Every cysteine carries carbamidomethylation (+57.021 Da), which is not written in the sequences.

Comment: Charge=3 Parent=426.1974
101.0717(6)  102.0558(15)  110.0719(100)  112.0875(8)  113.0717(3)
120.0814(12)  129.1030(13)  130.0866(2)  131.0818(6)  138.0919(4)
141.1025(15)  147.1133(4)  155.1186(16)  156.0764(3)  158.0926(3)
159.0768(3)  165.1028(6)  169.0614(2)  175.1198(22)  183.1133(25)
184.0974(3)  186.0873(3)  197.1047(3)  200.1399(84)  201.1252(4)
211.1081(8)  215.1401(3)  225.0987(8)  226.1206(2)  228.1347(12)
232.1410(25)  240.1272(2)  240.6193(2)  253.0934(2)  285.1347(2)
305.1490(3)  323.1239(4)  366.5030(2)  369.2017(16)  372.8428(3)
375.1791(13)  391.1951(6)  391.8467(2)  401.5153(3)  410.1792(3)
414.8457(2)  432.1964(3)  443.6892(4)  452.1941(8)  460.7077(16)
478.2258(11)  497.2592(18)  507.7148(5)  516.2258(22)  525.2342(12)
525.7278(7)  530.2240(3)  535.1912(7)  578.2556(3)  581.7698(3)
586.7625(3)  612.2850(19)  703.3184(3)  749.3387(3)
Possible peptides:
* NLEGNHDQHGR (99%)
Modified residues: none
Monoisotopic mass: 1275.5705 Da
Precursor mass error: -0.1 ppm
Intensity explained: 67%
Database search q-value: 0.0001
Protein match: Dedicator of cytokinesis protein 7 (DOCK7, Q96N67)
Protein positions: 831-841
Order not shown by the fragments: none
Labelled peaks: y1 +R = 175.12, y2 +G = 232.14, y3 +H = 369.20, y4 +Q = 497.26, y5 +D = 612.29, y6 +H = 749.34, y6²⁺ = 375.18, y7²⁺ +N = 432.20, y8²⁺ +G = 460.71, y9²⁺ +E = 525.23, y10²⁺ +L = 581.77, b2 +NL = 228.13, y1-NH3 = 158.09, y4-NH3²⁺ = 240.62, y8-NH3²⁺ = 452.19, y9-H2O²⁺ = 516.23, b2-NH3 = 211.11, a2 = 200.14, int. HD-CO = 225.10, int. HD = 253.09, imm Q = 101.07, imm E = 102.06, imm H = 110.07, imm R-NH3 = 112.09

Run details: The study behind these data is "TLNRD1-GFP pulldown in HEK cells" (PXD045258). The analysed material came from Homo sapiens. Protease: trypsin. Spectra from Orbitrap Fusion Lumos, fragmentation method HCD.